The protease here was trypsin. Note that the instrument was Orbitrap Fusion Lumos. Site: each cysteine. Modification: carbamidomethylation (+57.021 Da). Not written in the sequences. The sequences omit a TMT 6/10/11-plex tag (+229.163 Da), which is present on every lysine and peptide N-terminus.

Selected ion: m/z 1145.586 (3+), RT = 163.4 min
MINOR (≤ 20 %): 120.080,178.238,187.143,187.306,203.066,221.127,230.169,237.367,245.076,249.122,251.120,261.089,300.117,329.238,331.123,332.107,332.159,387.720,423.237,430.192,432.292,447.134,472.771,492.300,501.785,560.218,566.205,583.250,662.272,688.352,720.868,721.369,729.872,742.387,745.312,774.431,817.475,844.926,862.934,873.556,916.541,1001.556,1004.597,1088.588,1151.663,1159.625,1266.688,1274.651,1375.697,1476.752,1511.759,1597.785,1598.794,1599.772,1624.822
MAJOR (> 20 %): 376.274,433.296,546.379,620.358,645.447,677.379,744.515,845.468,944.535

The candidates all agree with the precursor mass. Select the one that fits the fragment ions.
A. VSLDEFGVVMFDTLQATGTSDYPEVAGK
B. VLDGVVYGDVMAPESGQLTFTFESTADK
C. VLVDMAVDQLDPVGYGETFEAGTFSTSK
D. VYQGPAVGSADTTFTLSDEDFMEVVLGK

D; VYQGPAVGSADTTFTLSDEDFMEVVLGK. The b and y ions that match come to 3 for A, 5 for B, 2 for C and 23 for D.

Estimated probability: 99%
Fragment assignments:
m/z 376.274: y1 +K
m/z 433.296: y2 +G
m/z 546.379: y3 +L
m/z 645.447: y4 +V
m/z 744.515: y5 +V
m/z 873.556: y6 +E
m/z 1004.597: y7 +M
m/z 1151.663: y8 +F
m/z 1266.688: y9 +D
m/z 1597.785: y12 +SDE
m/z 329.238: b1 +V
m/z 492.300: b2 +Y
m/z 620.358: b3 +Q
m/z 677.379: b4 +G
m/z 774.431: b5 +P
m/z 845.468: b6 +A
m/z 944.535: b7 +V
m/z 1001.556: b8 +G
m/z 1088.588: b9 +S
m/z 1159.625: b10 +A
m/z 1274.651: b11 +D
m/z 1375.697: b12 +T
m/z 1476.752: b13 +T
m/z 817.475: a6
m/z 916.541: a7
m/z 203.066: int SD
m/z 221.127: int TF-CO
m/z 245.076: int DE
m/z 249.122: int TF
m/z 261.089: int ME
m/z 331.123: int GSAD
m/z 332.107: int SDE
m/z 447.134: int SDED
m/z 120.080: F immonium
m/z 230.169: cleaved tag
m/z 1598.794: y12 iso1